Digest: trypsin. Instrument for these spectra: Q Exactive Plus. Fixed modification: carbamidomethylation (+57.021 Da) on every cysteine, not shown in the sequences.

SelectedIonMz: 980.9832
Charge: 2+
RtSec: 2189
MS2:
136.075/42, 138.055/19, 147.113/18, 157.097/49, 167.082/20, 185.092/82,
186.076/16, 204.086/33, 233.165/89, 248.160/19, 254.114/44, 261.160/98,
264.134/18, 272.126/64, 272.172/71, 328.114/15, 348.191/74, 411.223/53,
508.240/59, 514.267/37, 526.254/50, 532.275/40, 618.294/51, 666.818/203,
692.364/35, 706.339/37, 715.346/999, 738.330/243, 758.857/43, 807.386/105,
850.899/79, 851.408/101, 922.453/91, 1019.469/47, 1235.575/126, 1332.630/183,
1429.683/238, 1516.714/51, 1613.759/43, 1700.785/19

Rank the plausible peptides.
1) FLSPSPPPTDALPDDYTK	0.99

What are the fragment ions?
Imm-Y 136.075; y1 147.113; int. SP-CO 157.097; int. SP-H2O 167.082; int. SP 185.092; a2 233.165; y2 248.160; int. SPS-H2O 254.114; b2 261.160; int. SPS 272.126; int. PDD 328.114; b3 348.191; y3 411.223; y4-H2O 508.240; b5-H2O 514.267; y4 526.254; b5 532.275; y11++ 618.294; y12++ 666.818; y13-H2O++ 706.339; y13++ 715.346; y6 738.330; y14++ 758.857; y15++ 807.386; y16++ 850.899; y7 851.408; y8 922.453; y9-H2O 1019.469; y11 1235.575; y12 1332.630; y13 1429.683; y14 1516.714; y15 1613.759; y16 1700.785